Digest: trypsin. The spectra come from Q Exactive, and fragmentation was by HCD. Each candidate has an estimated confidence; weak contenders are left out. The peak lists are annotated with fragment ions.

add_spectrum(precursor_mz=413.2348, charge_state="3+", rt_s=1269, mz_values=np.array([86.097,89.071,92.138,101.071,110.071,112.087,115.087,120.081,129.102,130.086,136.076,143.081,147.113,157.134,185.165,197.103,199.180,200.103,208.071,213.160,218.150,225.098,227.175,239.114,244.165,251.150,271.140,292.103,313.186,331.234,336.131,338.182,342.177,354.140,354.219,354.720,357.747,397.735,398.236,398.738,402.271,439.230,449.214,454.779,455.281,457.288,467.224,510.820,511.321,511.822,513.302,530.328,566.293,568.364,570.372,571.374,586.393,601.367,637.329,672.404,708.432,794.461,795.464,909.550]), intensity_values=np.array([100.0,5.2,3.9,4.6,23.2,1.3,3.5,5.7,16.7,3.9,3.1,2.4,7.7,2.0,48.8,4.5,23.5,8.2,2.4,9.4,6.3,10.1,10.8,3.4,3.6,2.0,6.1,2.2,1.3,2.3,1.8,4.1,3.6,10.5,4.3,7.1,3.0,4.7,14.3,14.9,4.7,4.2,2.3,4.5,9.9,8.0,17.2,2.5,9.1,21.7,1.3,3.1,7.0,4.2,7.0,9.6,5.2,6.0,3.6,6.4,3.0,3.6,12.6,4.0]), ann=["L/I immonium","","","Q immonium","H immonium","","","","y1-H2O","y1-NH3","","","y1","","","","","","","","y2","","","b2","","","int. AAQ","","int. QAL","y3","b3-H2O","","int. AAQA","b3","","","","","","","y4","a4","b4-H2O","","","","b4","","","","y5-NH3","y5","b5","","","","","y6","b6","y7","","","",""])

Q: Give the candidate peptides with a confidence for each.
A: {"HTDLVAAQALAK": "very high, 99%"}

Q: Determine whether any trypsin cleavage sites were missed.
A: No missed sites.

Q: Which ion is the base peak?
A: What appears at m/z 86.097 is L/I immonium, namely the immonium ion of leucine or isoleucine.